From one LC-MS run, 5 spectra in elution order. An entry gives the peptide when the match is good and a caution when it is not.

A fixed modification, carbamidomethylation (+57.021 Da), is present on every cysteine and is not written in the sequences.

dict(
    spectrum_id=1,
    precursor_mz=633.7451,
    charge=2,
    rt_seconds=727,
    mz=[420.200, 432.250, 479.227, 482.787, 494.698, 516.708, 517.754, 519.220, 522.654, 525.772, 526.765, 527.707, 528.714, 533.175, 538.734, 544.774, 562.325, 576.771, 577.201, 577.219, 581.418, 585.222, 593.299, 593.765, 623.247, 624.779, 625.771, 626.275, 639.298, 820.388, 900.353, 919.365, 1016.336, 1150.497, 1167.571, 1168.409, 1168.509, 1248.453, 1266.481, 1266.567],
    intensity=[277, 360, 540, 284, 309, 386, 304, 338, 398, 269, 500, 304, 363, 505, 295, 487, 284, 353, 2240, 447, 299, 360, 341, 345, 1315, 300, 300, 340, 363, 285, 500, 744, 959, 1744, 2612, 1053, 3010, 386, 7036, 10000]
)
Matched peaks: y4 (432.250), y8 (1016.336), y9 2+ (577.201), precursor (1266.481)
Shortlist:
#1 LHS[Phospho]YSS[Phospho]PSTK | 25%
#2 LHSY[Phospho]SS[Phospho]PSTK | 15%
#3 LHSYS[Phospho]S[Phospho]PSTK | 10%
#4 LHS[Phospho]Y[Phospho]SSPSTK | 10%
Positional isomers that this scan does not fully resolve.
Precursor neutral mass: 1265.476 Da

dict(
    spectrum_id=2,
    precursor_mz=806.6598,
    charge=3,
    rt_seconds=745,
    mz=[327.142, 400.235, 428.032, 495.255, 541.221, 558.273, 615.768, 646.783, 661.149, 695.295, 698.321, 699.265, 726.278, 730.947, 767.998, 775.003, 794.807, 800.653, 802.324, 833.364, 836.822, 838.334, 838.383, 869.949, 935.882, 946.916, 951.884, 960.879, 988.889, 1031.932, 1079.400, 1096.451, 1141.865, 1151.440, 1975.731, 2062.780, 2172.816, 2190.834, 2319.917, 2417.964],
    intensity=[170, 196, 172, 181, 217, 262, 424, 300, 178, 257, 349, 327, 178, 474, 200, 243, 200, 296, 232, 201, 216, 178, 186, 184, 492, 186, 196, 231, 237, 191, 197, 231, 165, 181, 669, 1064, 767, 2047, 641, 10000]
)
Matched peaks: y4 (400.235), y11 2+ (615.768), y12 2+ (699.265), y15 2+ (836.822), y18 (1975.731), y19 (2062.780), y20 (2190.834), y20 3+ (730.947), b8 (833.364), b20 (2172.816), y21-NH3 2+ (1151.440), b18-H3PO4 2+ (960.879), precursor-H2O 3+ (800.653), precursor (2417.964)
Shortlist:
#1 VQQSSESSTSS[Phospho]PSQHEAT[Phospho]PGAR | 70%
#2 VQQSSESSTSS[Phospho]PS[Phospho]QHEATPGAR | 10%
Positional isomers that this scan does not fully resolve.
Precursor neutral mass: 2416.958 Da

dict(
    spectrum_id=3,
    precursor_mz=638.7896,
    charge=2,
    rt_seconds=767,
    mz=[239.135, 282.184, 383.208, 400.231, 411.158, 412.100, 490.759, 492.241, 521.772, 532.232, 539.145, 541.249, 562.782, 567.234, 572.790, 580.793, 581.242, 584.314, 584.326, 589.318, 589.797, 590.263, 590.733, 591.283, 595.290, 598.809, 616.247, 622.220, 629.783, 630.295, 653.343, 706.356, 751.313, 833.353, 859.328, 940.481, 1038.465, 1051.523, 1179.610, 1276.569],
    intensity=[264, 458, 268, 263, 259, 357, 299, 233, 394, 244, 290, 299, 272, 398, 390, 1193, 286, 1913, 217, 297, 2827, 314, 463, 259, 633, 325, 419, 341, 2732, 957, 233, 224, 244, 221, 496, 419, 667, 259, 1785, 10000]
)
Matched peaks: y4 (400.231), y6 (584.314), y7 (751.313), y10 (1038.465), y4-NH3 (383.208), y7-H3PO4 (653.343), y8-NH3 (833.353), y10-H3PO4 (940.481), b6-H3PO4 (595.290), b8-H2O (859.328), precursor-H3PO4 2+ (589.797), precursor-H2O 2+ (629.783), precursor (1276.569)
Shortlist:
#1 HTTSVS[Phospho]PSPAGR | 90%
PTMs: phosphorylation on S6; Calculated monoisotopic mass: 1275.5609 Da; Matched intensity: 65%; Cleavages seen: 4 of 11; Precursor neutral mass: 1275.565 Da; Stretches of unproven order: H1-T2, T3-V5, P7-S8, P9-R12

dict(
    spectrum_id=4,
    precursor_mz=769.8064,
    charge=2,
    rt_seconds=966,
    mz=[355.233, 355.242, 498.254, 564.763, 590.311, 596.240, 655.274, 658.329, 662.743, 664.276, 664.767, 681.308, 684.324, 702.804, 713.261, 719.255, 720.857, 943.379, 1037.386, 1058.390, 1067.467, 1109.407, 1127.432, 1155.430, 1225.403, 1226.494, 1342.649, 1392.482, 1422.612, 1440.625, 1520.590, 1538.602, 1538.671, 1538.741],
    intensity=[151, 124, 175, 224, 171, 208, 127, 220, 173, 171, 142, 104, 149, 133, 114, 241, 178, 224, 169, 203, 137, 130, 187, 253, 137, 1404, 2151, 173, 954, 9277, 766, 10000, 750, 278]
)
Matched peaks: y5 (590.311), y8 (943.379), y9 (1058.390), y10 (1225.403), y11 2+ (662.743), y12 2+ (713.261), b5 (596.240), b12 (1392.482), y10-H3PO4 (1127.432), y11-H3PO4 (1226.494), y12-H3PO4 2+ (664.276), b5-H3PO4 (498.254), b7-H3PO4 (684.324), b10-H3PO4 (1037.386), precursor (1538.602)
Shortlist:
#1 LTVS[Phospho]DGES[Phospho]GEEKK | 90%
PTMs: phosphorylation on S4 and phosphorylation on S8; Calculated monoisotopic mass: 1537.5950 Da; Matched intensity: 46%; Cleavages seen: 7 of 12; Precursor neutral mass: 1537.598 Da; Stretches of unproven order: G6-S8, G9-K12

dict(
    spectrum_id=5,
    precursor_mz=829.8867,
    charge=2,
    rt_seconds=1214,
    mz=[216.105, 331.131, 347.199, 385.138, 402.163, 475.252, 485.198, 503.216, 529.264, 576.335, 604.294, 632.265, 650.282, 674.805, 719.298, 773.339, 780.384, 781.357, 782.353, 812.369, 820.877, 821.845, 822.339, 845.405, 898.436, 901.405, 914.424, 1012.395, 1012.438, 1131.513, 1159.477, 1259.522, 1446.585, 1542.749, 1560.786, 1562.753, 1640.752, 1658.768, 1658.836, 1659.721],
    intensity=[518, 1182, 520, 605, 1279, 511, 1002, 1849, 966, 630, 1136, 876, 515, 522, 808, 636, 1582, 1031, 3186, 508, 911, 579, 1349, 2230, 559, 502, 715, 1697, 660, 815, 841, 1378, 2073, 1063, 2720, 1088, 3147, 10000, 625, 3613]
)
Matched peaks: y5 (576.335), y8 (901.405), y14 2+ (773.339), b5 (529.264), y9-NH3 (1012.438), b9-H3PO4 (898.436), precursor-H2O 2+ (820.877), precursor (1658.768)
Shortlist:
#1 LTANETQS[Phospho]ASSTLQK | 40%
#2 LTANETQSAS[Phospho]STLQK | 40%
Positional isomers that this scan does not fully resolve.
Precursor neutral mass: 1657.759 Da

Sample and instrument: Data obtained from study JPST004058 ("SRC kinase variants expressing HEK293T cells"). Sample species: Homo sapiens. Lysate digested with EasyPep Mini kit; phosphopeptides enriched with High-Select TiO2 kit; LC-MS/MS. Sample conditions: strain: HEK293T; material: cell lysate; extract: TiO2 phosphopeptide enrichment. Protease: trypsin.